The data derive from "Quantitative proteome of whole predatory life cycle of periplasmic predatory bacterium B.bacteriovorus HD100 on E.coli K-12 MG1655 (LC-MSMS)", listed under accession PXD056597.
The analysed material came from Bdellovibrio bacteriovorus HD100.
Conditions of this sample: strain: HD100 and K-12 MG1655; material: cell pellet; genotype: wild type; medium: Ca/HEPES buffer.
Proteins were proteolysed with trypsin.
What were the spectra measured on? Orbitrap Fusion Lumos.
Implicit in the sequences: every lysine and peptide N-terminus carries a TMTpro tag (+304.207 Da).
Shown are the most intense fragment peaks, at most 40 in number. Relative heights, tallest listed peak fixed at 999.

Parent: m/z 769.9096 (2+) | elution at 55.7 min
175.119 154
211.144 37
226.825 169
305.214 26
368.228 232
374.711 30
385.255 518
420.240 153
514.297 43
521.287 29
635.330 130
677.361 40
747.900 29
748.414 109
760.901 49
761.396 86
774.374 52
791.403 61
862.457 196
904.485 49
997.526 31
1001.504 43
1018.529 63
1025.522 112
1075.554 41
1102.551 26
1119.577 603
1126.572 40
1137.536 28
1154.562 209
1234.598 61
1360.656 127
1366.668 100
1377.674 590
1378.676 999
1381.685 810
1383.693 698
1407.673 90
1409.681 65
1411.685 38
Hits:
1. DTNLNYEPLR (confidence 0.99)
Chemical formula: C61[13C]7H108N16[15N]2O22
Calculated mass: 1537.8061 Da
Intensity explained: 46%
Bond coverage: 8 of 9
Protein match: UDP-N-acetylmuramoylalanine--D-glutamate ligase (murD, Q6MIF8)
Organism: Bdellovibrio bacteriovorus
Observed mass: 1537.805 Da
Order not fixed by the main ion series: P8-L9
Peak annotations:
175.119 154 y1
211.144 37 PL internal
226.825 169 ?
305.214 26 whole tag
368.228 232 y3-17
374.711 30 ?
385.255 518 y3
420.240 153 b1
514.297 43 y4
521.287 29 b2
635.330 130 b3
677.361 40 y5
747.900 29 ?
748.414 109 b4
760.901 49 p-18^2+
761.396 86 p-17^2+
774.374 52 y6-17
791.403 61 y6
862.457 196 b5
904.485 49 y7
997.526 31 a6
1001.504 43 y8-17
1018.529 63 y8
1025.522 112 b6
1075.554 41 ?
1102.551 26 y9-17
1119.577 603 y9
1126.572 40 a7
1137.536 28 b7-17
1154.562 209 b7
1234.598 61 b8-17
1360.656 127 ?
1366.668 100 ?
1377.674 590 ?
1378.676 999 ?
1381.685 810 ?
1383.693 698 ?
1407.673 90 ?
1409.681 65 ?
1411.685 38 ?